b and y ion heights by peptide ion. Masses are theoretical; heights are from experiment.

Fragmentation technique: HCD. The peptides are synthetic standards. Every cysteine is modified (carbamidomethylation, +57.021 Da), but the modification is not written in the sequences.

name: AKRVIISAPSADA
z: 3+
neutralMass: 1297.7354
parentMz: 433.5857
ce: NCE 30
productMz: [200.139, 205.082, 276.119, 284.700, 341.242, 356.240, 384.758, 420.277, 455.309, 460.204, 468.803, 512.319, 547.838, 568.393, 605.351, 681.477, 768.509, 839.546, 1023.631]
abundance: [0.01, 0.84, 0.03, 0.01, 0.04, 0.04, 0.04, 0.65, 0.10, 0.02, 0.36, 0.47, 0.15, 0.14, 0.19, 0.25, 0.14, 1.00, 0.02]
annotation: ["b2", "y2", "y3", "b5^2", "b6^2", "b3", "b7^2", "b8^2", "b4", "y5", "b9^2", "b10^2", "b11^2", "b5", "b12^2", "b6", "b7", "b8", "b10"]

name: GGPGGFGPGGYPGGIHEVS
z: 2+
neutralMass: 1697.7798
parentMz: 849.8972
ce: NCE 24
productMz: [106.050, 212.103, 269.124, 326.146, 334.161, 471.220, 473.214, 530.236, 585.283, 627.289, 641.325, 683.320, 684.310, 687.328, 698.347, 715.839, 741.331, 747.842, 792.876, 795.400, 797.376, 821.386, 904.395, 958.463, 1001.448, 1015.484, 1072.506, 1169.559, 1226.580, 1228.575, 1373.648, 1430.670, 1487.691]
abundance: [0.02, 0.07, 0.10, 0.23, 0.03, 0.26, 0.65, 0.34, 0.04, 0.03, 0.06, 0.20, 0.07, 0.11, 0.06, 0.11, 0.06, 0.51, 0.94, 1.00, 0.95, 0.24, 0.44, 0.09, 0.04, 0.10, 0.08, 0.55, 0.70, 0.12, 0.10, 0.05, 0.04]
annotation: ["y1", "b3", "b4", "b5", "y3", "y4", "b6", "b7", "y12^2", "b8", "y6", "b16^2", "b9", "y14^2", "y7", "y15^2", "b10", "b17^2", "y17^2", "y8", "b18^2", "y18^2", "b11", "y9", "b12", "y10", "y11", "y12", "y13", "b15", "y14", "y15", "y16"]

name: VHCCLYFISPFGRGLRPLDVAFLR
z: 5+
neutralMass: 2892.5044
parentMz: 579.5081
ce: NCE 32
productMz: [175.119, 237.135, 279.102, 288.203, 335.644, 397.165, 417.175, 435.271, 465.774, 490.710, 506.309, 539.651, 557.196, 572.002, 601.013, 605.377, 628.877, 638.707, 670.280, 687.730, 720.404, 742.084, 833.343, 857.499, 901.015, 930.541, 980.412]
abundance: [0.07, 0.07, 0.01, 0.01, 0.03, 0.07, 0.01, 0.01, 0.01, 0.01, 0.01, 0.01, 0.21, 0.21, 0.60, 0.08, 0.02, 0.75, 0.26, 1.00, 0.02, 0.28, 0.11, 0.01, 0.01, 0.04, 0.04]
annotation: ["y1", "b2", "b4^2", "y2", "b5^2", "b3", "b6^2", "y3", "y8^2", "b7^2", "y4", "y14^3", "b4", "y15^3", "y16^3", "y5", "y11^2", "y17^3", "b5", "y18^3", "y6", "y19^3", "b6", "y15^2", "y16^2", "y8", "b7"]

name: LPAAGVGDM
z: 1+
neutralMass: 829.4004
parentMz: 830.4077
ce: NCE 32
productMz: [150.058, 211.144, 265.085, 282.181, 322.107, 353.218, 410.240, 421.175, 478.197, 509.308, 549.234, 566.330, 620.271, 681.357, 717.324]
abundance: [0.19, 0.54, 0.15, 0.76, 0.28, 0.69, 0.84, 0.14, 0.20, 0.81, 0.42, 0.13, 0.08, 0.48, 1.00]
annotation: ["y1", "b2", "y2", "b3", "y3", "b4", "b5", "y4", "y5", "b6", "y6", "b7", "y7", "b8", "y8"]

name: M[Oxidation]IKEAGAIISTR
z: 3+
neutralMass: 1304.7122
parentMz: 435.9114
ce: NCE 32
productMz: [175.119, 238.645, 261.127, 276.167, 295.187, 323.665, 359.184, 363.199, 389.222, 459.256, 476.283, 518.264, 589.367, 646.323, 660.404, 717.360, 788.462, 830.444, 917.505]
abundance: [0.16, 0.03, 0.03, 0.08, 0.01, 0.01, 0.01, 0.80, 0.02, 0.04, 1.00, 0.03, 0.16, 0.11, 0.02, 0.26, 0.01, 0.06, 0.01]
annotation: ["y1", "y4^2", "b2", "y2", "y5^2", "b6^2", "b7^2", "y3", "b3", "y9^2", "y4", "b4", "y5", "b6", "y6", "b7", "y8", "b8", "y9"]

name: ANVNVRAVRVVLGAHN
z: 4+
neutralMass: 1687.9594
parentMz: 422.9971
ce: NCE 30
productMz: [133.061, 186.087, 270.120, 393.575, 397.907, 398.178, 430.930, 431.270, 433.254, 468.944, 501.967, 511.262, 518.307, 539.981, 540.325, 610.331, 674.912, 709.399]
abundance: [0.33, 0.20, 0.15, 0.01, 0.02, 0.08, 0.21, 0.12, 0.02, 0.37, 1.00, 0.04, 0.05, 0.92, 0.71, 0.02, 0.57, 0.02]
annotation: ["y1", "b2", "y2", "b11^3", "y11^3", "y4", "y12^3", "b12^3", "y8^2", "y13^3", "y14^3", "y5", "y10^2", "y15^3", "b10^2", "y6", "b13^2", "y7"]

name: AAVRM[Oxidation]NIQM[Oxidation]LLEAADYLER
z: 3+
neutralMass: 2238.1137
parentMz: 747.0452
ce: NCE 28
productMz: [175.119, 242.150, 304.162, 386.710, 417.246, 419.209, 450.740, 524.257, 545.286, 580.309, 580.799, 637.341, 659.329, 695.336, 701.863, 737.381, 766.373, 772.413, 837.410, 900.472, 966.453, 1047.507, 1079.537, 1160.591, 1192.621, 1339.656]
abundance: [0.13, 0.05, 0.09, 0.05, 0.07, 0.08, 0.20, 1.00, 0.04, 0.13, 0.39, 0.10, 0.09, 0.24, 0.11, 0.06, 0.38, 0.21, 0.56, 0.20, 0.86, 0.10, 0.34, 0.08, 0.09, 0.07]
annotation: ["y1", "b3", "y2", "b7^2", "y3", "y7^2", "b8^2", "b9^2", "b5", "y4", "b10^2", "b11^2", "b6", "y5", "b12^2", "b13^2", "y6", "b7", "y7", "b8", "y8", "b9", "y9", "b10", "y10", "y11"]

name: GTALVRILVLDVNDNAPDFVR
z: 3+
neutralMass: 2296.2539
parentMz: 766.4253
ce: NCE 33
productMz: [159.076, 175.119, 317.171, 356.229, 421.256, 536.283, 598.367, 633.336, 704.373, 818.416, 824.535, 923.604, 933.442, 1036.688, 1047.485, 1146.554, 1151.715, 1250.783]
abundance: [0.09, 0.48, 0.18, 0.09, 0.32, 0.11, 0.11, 1.00, 0.31, 0.40, 0.40, 0.73, 0.34, 0.18, 0.62, 0.13, 0.53, 0.13]
annotation: ["b2", "y1", "y5^2", "b7^2", "y3", "y4", "b6", "y5", "y6", "y7", "b8", "b9", "y8", "b10", "y9", "y10", "b11", "b12"]

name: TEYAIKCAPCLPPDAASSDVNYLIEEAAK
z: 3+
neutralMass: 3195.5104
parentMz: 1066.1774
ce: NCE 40
productMz: [147.113, 218.150, 231.098, 289.187, 394.161, 418.230, 465.198, 469.226, 547.272, 578.282, 660.356, 773.440, 866.408, 937.445, 945.460, 1050.547, 1194.528, 1264.642, 1307.612, 1351.674, 1438.706]
abundance: [0.32, 0.31, 0.98, 0.28, 0.77, 0.30, 1.00, 0.07, 0.48, 0.22, 0.23, 0.20, 0.23, 0.37, 0.17, 0.13, 0.11, 0.06, 0.07, 0.07, 0.11]
annotation: ["y1", "y2", "b2", "y3", "b3", "y4", "b4", "b8^2", "y5", "b5", "y6", "y7", "b7", "b8", "y18^2", "y9", "b10", "y11", "b11", "y12", "y13"]

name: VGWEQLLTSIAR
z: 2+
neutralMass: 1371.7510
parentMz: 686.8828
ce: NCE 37
productMz: [157.097, 175.119, 246.156, 343.176, 359.240, 446.272, 472.219, 547.320, 600.278, 660.404, 713.362, 773.488, 901.547, 1030.589, 1216.668, 1273.690]
abundance: [0.05, 0.23, 0.13, 0.19, 0.07, 0.29, 0.13, 0.70, 0.03, 1.00, 0.02, 0.78, 0.85, 0.71, 0.04, 0.16]
annotation: ["b2", "y1", "y2", "b3", "y3", "y4", "b4", "y5", "b5", "y6", "b6", "y7", "y8", "y9", "y10", "y11"]

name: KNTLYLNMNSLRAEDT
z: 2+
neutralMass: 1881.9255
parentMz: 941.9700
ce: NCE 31
productMz: [120.066, 243.145, 344.193, 457.277, 591.273, 620.340, 704.357, 724.888, 733.424, 791.389, 824.927, 847.467, 882.441, 905.432, 978.508, 1036.473, 1150.516, 1263.600, 1426.663, 1539.747, 1640.795, 1754.838]
abundance: [0.05, 0.34, 0.21, 0.24, 0.13, 0.27, 0.05, 0.08, 0.22, 0.26, 0.16, 0.07, 0.49, 0.33, 0.10, 0.40, 1.00, 0.96, 0.90, 0.31, 0.28, 0.17]
annotation: ["y1", "b2", "b3", "b4", "y5", "b5", "y6", "b12^2", "b6", "y7", "b14^2", "b7", "b15^2", "y8", "b8", "y9", "y10", "y11", "y12", "y13", "y14", "y15"]